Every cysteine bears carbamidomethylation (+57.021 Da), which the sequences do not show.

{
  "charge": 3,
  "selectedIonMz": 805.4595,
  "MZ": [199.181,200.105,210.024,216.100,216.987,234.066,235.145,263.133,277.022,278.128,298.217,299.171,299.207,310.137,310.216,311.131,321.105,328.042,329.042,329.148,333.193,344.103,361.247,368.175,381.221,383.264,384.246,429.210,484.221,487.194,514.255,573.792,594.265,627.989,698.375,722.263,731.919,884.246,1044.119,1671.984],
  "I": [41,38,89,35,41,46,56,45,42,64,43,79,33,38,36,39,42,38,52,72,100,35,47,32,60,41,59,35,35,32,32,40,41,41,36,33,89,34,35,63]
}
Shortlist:
1. (ac)-ASQVNALLLPVIESTPLHQITK | weak, 60%
2. another sequence or form | weak, 40%
Observed mass: 2413.357 Da
Peak assignments:
  361.247 y3 +ITK
  731.919 y13(2+)
  329.148 b3 +(ac)-ASQ
  1671.984 y15-17
  311.131 b3-18

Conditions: In terms of species, the sample is from Saccharomyces cerevisiae. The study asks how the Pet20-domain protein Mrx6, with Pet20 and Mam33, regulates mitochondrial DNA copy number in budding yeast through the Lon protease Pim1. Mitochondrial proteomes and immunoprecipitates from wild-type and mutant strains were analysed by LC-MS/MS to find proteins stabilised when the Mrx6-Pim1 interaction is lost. Sample details: material: mitochondria. The proteins underwent trypsin digestion. Instrument | impact II. The software merged each recognised isotope cluster into one peak at charge 1.